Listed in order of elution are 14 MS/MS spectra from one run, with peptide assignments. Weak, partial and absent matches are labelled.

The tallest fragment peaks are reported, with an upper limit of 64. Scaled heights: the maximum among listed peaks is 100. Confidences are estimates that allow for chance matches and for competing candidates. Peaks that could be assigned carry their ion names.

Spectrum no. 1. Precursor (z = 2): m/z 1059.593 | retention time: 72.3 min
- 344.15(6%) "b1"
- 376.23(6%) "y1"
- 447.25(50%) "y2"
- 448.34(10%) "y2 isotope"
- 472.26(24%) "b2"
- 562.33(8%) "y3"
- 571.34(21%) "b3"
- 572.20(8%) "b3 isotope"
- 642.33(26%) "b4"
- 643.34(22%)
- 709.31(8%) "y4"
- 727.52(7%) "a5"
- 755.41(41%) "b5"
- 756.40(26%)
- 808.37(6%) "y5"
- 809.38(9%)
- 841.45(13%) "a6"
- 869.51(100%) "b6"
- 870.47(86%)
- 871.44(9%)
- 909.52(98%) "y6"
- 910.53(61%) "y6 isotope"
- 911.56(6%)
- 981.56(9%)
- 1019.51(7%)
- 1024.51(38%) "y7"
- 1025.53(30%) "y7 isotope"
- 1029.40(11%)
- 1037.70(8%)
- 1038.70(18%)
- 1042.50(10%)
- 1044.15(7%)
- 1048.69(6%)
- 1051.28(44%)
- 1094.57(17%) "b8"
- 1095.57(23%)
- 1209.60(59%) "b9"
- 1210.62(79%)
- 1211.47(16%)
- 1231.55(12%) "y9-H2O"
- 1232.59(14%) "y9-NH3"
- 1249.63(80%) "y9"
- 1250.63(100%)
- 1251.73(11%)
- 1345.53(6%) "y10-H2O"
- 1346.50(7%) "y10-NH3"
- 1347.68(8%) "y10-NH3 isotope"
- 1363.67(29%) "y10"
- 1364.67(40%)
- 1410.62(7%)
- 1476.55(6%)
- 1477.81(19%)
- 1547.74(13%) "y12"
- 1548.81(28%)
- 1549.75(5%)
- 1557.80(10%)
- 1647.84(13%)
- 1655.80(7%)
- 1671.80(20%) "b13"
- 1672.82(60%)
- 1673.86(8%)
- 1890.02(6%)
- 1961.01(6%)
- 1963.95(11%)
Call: [TMT6plex]-NQVALNPQN[Deamidated]TVFDAK[TMT6plex] (firm, 98%)
Mods: a TMT 6/10/11-plex tag on the N-terminus, deamidation on N9 and a TMT 6/10/11-plex tag on K15 | Protein match: Heat shock 70 kDa protein 1A (HSPA1A, P0DMV8)

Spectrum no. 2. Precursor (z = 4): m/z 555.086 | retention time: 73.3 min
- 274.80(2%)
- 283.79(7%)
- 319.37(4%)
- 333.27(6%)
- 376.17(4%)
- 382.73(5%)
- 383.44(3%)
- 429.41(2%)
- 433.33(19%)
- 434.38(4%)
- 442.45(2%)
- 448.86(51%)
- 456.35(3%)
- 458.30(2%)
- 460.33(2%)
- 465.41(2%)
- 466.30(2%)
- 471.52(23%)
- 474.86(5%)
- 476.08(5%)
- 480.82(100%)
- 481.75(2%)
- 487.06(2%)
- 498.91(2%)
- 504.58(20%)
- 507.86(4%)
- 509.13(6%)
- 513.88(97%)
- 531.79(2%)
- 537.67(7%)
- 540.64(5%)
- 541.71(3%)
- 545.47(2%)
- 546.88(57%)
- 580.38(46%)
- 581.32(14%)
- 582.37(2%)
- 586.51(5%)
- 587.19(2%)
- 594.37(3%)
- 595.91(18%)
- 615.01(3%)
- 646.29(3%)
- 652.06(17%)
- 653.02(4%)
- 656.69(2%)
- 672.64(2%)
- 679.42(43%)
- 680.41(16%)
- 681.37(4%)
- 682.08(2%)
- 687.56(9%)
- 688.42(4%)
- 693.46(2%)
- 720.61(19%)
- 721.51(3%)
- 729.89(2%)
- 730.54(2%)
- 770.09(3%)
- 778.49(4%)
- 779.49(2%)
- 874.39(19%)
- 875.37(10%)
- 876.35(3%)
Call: unidentified

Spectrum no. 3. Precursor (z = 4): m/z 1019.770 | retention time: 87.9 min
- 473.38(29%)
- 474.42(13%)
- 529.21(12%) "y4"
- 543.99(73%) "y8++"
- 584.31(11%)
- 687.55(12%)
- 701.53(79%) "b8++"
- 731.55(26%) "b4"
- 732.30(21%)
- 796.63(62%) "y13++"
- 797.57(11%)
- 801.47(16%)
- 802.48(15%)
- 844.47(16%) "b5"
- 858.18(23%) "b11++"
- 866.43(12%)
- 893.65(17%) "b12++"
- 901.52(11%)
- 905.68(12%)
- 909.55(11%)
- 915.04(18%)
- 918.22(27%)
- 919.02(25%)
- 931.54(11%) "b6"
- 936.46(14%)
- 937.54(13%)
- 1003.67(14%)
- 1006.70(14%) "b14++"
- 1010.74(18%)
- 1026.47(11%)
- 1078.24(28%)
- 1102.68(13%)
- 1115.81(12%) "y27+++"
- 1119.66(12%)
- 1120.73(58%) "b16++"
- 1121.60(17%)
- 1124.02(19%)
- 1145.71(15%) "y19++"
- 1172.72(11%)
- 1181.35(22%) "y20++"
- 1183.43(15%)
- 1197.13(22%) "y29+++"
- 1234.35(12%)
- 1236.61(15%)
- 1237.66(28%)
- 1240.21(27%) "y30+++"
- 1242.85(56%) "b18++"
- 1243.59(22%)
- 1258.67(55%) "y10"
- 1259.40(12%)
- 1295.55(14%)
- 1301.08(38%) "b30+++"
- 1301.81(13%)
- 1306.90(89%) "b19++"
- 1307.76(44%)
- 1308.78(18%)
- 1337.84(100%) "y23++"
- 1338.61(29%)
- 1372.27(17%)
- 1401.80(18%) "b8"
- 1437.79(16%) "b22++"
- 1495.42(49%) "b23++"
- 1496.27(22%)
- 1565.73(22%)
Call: [TMT6plex]-QEMLLSLK[TMT6plex]PSEAPELDEDEGFGDWSQRPEQR picked at isotope +1 (good, 95%)
Mods: a TMT 6/10/11-plex tag on the N-terminus and a TMT 6/10/11-plex tag on K8 | Protein match: Lymphocyte-specific protein 1 (LSP1, P33241)

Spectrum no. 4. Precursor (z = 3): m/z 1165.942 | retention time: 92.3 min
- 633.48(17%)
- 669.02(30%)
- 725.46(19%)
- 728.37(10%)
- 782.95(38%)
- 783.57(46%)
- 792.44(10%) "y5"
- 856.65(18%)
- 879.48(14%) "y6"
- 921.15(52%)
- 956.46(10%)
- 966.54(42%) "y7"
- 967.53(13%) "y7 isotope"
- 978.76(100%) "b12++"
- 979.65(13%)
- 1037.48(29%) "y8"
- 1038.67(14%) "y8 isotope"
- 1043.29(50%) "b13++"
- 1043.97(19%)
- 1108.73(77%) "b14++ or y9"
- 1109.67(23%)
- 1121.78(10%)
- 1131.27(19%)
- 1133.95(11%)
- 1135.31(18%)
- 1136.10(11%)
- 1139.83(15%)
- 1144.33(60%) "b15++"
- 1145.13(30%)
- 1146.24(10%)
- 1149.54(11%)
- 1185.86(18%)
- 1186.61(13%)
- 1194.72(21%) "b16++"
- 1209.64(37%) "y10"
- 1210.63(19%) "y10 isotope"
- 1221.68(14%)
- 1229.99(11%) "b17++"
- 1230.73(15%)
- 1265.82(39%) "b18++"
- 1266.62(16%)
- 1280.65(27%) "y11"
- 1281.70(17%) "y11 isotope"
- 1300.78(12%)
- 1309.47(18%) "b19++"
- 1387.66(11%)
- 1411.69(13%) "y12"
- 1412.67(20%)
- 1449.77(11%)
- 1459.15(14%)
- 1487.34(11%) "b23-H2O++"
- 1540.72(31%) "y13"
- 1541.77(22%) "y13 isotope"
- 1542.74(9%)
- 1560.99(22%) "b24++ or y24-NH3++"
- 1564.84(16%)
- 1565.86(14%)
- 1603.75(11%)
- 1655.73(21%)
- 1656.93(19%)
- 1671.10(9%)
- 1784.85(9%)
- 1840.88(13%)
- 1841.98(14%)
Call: [TMT6plex]-EK[TMT6plex]LC[Carbamidomethyl]YVALDFEQ[Deamidated]EMATAASSSSLEK[TMT6plex] (fair, 75%); else anything else (speculative, 25%)

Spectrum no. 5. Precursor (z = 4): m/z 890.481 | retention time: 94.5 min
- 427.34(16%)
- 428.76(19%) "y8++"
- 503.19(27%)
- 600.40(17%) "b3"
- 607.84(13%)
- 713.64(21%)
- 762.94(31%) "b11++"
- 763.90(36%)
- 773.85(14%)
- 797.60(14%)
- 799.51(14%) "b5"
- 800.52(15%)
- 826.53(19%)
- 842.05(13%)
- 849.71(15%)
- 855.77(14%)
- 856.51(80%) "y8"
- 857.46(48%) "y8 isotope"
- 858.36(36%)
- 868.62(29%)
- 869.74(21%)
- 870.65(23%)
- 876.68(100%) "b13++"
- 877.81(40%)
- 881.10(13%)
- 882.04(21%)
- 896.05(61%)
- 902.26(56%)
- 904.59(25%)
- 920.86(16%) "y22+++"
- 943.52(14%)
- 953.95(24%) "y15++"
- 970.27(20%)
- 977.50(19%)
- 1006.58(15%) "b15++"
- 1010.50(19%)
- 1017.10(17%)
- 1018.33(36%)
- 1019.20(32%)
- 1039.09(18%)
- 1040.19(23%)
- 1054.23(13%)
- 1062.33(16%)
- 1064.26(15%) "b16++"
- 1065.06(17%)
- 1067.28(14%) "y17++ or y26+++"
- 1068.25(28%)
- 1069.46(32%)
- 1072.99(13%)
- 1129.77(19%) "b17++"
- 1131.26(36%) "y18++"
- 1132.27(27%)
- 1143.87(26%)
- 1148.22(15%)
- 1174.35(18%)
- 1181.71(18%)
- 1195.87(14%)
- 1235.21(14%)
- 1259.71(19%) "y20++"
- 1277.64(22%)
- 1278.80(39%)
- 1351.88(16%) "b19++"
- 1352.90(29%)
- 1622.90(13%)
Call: [TMT6plex]-ELQAQLQEQQVQVEMDMSK[TMT6plex]PDLTAALR picked at isotope +1 (tentative, 40%); else anything else (tentative, 60%)

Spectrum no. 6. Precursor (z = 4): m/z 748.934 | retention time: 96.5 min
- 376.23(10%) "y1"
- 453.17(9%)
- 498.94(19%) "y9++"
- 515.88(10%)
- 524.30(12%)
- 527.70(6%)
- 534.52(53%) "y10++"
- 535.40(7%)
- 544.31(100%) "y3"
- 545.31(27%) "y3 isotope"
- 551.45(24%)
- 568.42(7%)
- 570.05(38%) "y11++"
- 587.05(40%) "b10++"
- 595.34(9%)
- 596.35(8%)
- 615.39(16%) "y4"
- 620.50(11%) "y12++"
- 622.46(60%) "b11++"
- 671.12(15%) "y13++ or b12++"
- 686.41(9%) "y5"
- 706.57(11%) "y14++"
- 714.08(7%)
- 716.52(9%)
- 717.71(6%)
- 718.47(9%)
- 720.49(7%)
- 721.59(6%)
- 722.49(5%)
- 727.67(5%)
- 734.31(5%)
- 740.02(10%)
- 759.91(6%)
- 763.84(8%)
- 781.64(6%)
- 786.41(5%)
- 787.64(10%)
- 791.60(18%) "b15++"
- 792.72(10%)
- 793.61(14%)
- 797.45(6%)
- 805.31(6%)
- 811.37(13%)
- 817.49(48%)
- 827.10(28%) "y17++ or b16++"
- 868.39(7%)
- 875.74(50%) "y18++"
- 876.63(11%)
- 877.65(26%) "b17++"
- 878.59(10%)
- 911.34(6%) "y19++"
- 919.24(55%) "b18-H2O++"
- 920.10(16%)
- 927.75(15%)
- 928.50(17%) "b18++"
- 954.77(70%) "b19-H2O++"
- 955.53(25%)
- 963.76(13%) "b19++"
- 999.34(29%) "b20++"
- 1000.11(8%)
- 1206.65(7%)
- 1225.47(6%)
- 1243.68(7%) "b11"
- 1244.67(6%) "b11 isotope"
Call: [TMT6plex]-LADPSAFVAAAPVAAATTAAPAAAAAPAK[TMT6plex] (good, 90%)
Mods: a TMT 6/10/11-plex tag on the N-terminus and a TMT 6/10/11-plex tag on K29 | Protein match: Large ribosomal subunit protein uL10 (RPLP0, P05388)

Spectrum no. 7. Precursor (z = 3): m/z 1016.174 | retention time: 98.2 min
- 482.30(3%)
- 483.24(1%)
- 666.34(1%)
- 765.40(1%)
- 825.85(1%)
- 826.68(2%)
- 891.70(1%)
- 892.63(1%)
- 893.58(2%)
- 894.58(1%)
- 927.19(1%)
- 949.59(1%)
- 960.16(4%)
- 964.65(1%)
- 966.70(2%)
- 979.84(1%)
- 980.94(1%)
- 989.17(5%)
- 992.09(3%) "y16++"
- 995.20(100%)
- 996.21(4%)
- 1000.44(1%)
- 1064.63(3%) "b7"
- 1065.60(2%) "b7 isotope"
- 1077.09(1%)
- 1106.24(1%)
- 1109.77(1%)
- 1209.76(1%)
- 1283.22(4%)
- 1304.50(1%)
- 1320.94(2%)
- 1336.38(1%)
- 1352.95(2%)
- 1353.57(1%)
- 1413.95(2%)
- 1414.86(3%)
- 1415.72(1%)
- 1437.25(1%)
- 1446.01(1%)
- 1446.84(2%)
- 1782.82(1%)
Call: [TMT6plex]-LC[Carbamidomethyl]YVALDFEQEM[Oxidation]ATAASSSSLEK[TMT6plex], carrying a sodium ion in place of a proton (+21.982 Da) at an undetermined site (tentative, 40%); else anything else (tentative, 60%)

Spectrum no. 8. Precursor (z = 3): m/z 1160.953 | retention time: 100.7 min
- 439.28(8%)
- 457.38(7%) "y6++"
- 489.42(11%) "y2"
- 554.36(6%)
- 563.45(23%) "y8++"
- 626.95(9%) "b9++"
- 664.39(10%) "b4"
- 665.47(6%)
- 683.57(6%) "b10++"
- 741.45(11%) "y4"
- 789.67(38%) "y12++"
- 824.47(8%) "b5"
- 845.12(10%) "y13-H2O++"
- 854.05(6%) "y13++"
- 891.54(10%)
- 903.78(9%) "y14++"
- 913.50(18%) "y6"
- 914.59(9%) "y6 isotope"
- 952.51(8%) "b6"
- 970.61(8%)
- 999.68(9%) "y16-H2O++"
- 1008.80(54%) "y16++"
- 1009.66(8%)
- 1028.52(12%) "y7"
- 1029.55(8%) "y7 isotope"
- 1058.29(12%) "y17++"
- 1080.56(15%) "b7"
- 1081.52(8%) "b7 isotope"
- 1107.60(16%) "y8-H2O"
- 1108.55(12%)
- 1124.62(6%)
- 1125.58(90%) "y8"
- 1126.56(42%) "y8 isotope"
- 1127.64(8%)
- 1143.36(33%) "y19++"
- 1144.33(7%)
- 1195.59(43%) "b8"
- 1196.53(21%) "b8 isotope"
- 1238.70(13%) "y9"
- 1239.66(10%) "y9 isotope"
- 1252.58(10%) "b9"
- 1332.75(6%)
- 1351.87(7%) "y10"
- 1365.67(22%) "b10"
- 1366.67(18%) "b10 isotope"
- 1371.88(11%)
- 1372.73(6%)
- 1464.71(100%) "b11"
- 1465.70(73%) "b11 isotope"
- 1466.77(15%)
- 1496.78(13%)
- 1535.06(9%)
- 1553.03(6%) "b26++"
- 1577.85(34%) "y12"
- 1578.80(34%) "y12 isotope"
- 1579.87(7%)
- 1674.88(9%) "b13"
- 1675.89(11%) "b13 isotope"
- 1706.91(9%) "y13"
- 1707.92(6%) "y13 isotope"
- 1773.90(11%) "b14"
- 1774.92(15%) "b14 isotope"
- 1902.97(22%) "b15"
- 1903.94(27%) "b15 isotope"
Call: [TMT6plex]-YASIC[Carbamidomethyl]QQN[Deamidated]GIVPIVEPEILPDGDHDLK[TMT6plex] picked at isotope +1 (good, 85%); else anything else (speculative, 15%)
Mods: a TMT 6/10/11-plex tag on the N-terminus, carbamidomethylation on C5, deamidation on N8 and a TMT 6/10/11-plex tag on K27

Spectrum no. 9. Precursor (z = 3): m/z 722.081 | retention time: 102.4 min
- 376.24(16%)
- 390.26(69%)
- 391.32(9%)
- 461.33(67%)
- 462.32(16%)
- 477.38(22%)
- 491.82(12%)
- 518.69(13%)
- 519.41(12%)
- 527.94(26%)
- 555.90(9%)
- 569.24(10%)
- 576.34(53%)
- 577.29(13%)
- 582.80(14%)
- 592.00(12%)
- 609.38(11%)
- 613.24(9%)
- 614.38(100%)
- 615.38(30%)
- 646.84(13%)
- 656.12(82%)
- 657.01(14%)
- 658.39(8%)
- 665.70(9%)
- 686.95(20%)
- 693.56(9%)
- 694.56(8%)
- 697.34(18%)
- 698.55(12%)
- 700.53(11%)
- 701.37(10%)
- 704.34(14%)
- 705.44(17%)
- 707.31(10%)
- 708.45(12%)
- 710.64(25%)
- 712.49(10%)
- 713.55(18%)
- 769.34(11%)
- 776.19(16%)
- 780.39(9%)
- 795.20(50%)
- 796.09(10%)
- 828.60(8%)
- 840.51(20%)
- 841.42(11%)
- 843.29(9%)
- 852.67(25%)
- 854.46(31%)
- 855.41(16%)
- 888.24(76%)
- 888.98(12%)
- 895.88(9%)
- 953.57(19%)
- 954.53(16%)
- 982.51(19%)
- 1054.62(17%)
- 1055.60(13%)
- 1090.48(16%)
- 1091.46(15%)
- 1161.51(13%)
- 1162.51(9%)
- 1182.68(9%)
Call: none found

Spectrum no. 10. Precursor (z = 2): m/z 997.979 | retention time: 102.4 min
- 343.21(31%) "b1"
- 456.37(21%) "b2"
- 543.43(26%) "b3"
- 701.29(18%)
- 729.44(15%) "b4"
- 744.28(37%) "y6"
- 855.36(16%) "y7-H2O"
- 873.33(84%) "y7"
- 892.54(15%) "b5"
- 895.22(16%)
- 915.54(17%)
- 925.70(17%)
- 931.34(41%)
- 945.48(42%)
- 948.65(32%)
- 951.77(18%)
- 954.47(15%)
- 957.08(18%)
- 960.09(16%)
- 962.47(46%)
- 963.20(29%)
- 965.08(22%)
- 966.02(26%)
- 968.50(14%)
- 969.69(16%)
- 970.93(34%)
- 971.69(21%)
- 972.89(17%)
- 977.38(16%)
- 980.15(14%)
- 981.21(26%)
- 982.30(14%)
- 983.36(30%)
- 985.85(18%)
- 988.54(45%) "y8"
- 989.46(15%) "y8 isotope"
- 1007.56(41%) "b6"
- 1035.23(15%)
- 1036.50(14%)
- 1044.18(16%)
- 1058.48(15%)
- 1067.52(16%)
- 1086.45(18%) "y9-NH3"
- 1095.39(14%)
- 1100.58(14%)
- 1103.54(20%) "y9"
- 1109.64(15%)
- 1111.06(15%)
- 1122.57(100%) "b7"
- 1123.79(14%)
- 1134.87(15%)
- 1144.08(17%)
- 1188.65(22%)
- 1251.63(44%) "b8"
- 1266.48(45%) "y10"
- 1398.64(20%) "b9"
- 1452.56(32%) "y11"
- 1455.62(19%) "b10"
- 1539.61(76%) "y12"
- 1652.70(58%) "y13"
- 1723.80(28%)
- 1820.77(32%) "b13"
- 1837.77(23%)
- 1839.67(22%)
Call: [TMT6plex]-LISWYDN[Deamidated]EFGYSN[Deamidated]R (firm, 99%)
Mods: a TMT 6/10/11-plex tag on the N-terminus, deamidation on N7 and deamidation on N13 | Protein match: Glyceraldehyde-3-phosphate dehydrogenase (GAPDH, P04406)

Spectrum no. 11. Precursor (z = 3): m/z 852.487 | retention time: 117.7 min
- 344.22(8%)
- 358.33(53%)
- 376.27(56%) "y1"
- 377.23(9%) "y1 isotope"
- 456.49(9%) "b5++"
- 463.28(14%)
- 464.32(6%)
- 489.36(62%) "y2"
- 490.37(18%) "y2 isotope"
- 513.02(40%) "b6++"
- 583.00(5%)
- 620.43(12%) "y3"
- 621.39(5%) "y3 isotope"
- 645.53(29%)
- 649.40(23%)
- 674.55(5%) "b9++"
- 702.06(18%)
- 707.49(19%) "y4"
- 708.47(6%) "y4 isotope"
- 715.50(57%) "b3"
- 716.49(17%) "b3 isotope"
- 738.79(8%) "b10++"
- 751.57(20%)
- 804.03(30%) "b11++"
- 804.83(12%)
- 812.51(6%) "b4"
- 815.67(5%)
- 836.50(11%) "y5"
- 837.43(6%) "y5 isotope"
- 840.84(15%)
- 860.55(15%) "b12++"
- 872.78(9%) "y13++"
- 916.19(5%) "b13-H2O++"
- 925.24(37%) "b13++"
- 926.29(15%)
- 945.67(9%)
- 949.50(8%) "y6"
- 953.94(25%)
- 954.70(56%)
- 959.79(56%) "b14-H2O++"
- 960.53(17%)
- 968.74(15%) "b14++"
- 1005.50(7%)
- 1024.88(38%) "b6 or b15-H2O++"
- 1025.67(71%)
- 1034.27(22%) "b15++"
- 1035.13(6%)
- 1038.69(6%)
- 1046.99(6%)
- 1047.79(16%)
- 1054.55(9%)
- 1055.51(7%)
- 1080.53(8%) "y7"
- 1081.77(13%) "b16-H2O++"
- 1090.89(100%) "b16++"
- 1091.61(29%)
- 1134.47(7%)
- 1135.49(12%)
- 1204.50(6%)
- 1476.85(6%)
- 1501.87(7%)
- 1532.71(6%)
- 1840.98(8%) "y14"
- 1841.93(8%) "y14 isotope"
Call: [TMT6plex]-AGK[TMT6plex]PVIC[Trioxidation]ATQMLESMIK[TMT6plex] (good, 85%); else anything else (speculative, 15%)
Mods: a TMT 6/10/11-plex tag on the N-terminus, a TMT 6/10/11-plex tag on K3, trioxidation on C7 and a TMT 6/10/11-plex tag on K17 | Protein match: Pyruvate kinase PKM (PKM, P14618)

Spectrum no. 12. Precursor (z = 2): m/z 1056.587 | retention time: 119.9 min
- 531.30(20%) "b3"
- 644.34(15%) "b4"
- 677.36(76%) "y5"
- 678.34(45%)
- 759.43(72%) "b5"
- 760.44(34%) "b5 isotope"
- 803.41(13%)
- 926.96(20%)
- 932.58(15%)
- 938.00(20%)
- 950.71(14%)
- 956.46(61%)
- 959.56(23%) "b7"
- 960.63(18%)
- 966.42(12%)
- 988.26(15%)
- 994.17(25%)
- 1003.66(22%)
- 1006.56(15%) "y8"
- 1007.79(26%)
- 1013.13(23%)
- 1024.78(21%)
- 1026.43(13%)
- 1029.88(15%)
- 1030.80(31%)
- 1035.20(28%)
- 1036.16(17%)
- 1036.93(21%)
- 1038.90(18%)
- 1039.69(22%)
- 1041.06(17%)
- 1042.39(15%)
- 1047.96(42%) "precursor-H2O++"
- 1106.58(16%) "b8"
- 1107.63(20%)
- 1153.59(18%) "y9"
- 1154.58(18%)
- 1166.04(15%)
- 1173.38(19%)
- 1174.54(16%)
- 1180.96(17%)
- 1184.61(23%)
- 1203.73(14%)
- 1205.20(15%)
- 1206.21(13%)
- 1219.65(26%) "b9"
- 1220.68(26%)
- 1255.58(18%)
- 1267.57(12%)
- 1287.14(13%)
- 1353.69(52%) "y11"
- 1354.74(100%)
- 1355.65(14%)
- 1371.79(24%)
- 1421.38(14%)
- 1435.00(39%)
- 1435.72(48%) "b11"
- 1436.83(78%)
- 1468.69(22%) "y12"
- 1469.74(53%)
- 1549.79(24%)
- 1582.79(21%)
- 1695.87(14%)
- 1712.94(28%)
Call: [TMT6plex]-STLIN[Deamidated]SLFLTDLYPER (fair, 65%); else anything else (speculative, 35%)

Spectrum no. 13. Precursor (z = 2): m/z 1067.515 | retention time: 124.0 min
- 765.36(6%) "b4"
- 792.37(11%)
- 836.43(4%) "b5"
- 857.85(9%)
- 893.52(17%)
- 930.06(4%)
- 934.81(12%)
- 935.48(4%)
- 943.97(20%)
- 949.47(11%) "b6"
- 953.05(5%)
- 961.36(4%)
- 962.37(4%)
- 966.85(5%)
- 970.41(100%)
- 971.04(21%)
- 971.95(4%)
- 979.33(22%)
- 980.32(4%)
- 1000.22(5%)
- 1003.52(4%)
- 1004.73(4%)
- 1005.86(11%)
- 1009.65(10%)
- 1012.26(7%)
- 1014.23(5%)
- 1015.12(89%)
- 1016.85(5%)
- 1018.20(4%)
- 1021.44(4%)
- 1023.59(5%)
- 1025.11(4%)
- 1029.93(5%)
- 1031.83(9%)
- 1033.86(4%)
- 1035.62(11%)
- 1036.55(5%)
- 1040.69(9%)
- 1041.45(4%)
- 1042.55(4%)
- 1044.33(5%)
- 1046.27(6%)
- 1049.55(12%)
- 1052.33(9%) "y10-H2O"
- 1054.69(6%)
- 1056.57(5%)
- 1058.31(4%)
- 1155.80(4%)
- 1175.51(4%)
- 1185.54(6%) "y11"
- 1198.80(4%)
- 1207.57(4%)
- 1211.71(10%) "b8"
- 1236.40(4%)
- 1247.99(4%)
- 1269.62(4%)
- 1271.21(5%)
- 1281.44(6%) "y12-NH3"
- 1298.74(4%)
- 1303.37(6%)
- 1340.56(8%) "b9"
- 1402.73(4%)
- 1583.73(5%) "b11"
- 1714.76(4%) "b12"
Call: [TMT6plex]-LC[Carbamidomethyl]YVALDFENEMATAAS (good, 90%)
Mods: a TMT 6/10/11-plex tag on the N-terminus and carbamidomethylation on C2

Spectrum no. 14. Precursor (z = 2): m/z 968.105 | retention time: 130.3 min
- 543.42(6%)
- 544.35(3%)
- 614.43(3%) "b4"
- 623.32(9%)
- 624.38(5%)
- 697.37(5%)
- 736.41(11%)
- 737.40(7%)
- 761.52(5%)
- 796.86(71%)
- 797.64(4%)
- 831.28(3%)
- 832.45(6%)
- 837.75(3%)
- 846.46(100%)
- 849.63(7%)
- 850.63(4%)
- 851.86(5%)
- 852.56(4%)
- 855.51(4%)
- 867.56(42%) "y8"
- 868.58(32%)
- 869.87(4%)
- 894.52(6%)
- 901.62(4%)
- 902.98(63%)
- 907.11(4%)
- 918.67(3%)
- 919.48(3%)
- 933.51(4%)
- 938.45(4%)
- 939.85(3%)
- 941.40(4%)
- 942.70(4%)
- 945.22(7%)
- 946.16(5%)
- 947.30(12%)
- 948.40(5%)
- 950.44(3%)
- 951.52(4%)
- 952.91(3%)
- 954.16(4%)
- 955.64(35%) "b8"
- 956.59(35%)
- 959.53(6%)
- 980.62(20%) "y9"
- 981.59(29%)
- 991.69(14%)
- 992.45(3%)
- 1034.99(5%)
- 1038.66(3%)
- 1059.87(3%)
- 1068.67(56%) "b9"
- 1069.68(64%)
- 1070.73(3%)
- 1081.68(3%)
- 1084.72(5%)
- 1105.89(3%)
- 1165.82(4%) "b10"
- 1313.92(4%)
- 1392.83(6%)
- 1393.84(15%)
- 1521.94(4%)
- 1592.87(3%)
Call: [TMT6plex]-VTIAQGGVLPNIQAVLL (fair, 80%); else anything else (speculative, 20%)

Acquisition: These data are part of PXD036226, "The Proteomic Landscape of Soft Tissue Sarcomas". The sample was obtained from Homo sapiens. Sample details: material: formalin-fixed paraffin-embedded tumour tissue; clinical group: soft tissue sarcoma; mixed: 10 sarcoma patient samples plus pooled reference; fraction: high-pH fraction 04. Protease for the digest: trypsin. For these measurements the instrument was Orbitrap Fusion Lumos and fragmentation was done by CID. Fragment tolerance: 0.5 m/z.